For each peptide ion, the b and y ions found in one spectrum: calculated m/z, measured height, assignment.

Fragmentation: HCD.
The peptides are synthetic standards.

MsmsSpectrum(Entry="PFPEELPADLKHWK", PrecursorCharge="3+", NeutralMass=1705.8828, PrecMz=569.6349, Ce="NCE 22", productMz=np.array([147.113, 245.128, 333.192, 356.219, 470.251, 497.777, 554.319, 598.346, 600.266, 618.840, 683.362, 687.856, 711.430, 713.350, 731.888, 780.896, 805.422, 810.403, 826.457, 994.547, 996.467, 1107.631, 1236.674, 1237.646]), y=np.array([1, 24, 1, 3, 1, 3, 1, 1, 1, 2, 1, 1, 1, 2, 100, 1, 3, 1, 1, 4, 1, 1, 1, 1]), annotation=["y1", "b2", "y2", "y5++", "y3", "y8++", "y9++", "y4", "b5", "y10++", "y11++", "b12++", "y5", "b6", "y12++", "b13++", "y13++", "b7", "y6", "y8", "b9", "y9", "y10", "b11"])

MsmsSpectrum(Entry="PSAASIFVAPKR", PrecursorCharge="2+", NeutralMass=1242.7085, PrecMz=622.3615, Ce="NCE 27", productMz=np.array([175.119, 185.092, 256.129, 327.166, 400.267, 414.198, 459.282, 471.304, 494.801, 527.282, 530.319, 570.372, 573.835, 674.351, 717.441, 773.419, 830.525, 844.456, 917.557, 988.594, 1059.631, 1069.604, 1146.663]), y=np.array([18, 21, 31, 42, 29, 25, 4, 38, 4, 12, 16, 39, 18, 9, 100, 8, 32, 6, 63, 24, 26, 2, 26]), annotation=["y1", "b2", "b3", "b4", "y3", "b5", "y8++", "y4", "y9++", "b6", "y10++", "y5", "y11++", "b7", "y6", "b8", "y7", "b9", "y8", "y9", "y10", "b11", "y11"])

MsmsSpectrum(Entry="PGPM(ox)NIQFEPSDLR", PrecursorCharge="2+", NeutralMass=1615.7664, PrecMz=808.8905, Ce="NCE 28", productMz=np.array([155.081, 175.119, 252.134, 288.203, 399.170, 490.262, 513.213, 587.315, 626.297, 716.357, 731.853, 754.355, 760.364, 863.426, 901.424, 991.484, 1030.466, 1104.568, 1218.611, 1329.578, 1519.721]), y=np.array([8, 13, 3, 100, 10, 3, 6, 58, 17, 21, 59, 7, 12, 31, 7, 53, 16, 11, 14, 25, 3]), annotation=["b2", "y1", "b3", "y2", "b4", "y4", "b5", "y5", "b6", "y6", "y12++", "b7", "y13++", "y7", "b8", "y8", "b9", "y9", "y10", "b12", "y13"])

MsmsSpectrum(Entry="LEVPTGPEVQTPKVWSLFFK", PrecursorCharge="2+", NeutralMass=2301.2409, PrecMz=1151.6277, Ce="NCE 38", productMz=np.array([147.113, 243.134, 294.181, 342.202, 441.250, 554.334, 641.366, 740.422, 827.445, 853.469, 881.980, 926.513, 932.504, 981.030, 1054.608, 1151.661, 1252.709, 1380.767, 1479.836, 1705.931]), y=np.array([19, 100, 37, 7, 31, 15, 19, 2, 28, 2, 6, 11, 2, 7, 3, 40, 14, 9, 2, 2]), annotation=["y1", "b2", "y2", "b3", "y3", "y4", "y5", "y12++", "y6", "y14++", "y15++", "y7", "y16++", "y17++", "y8", "y9", "y10", "y11", "y12", "y14"])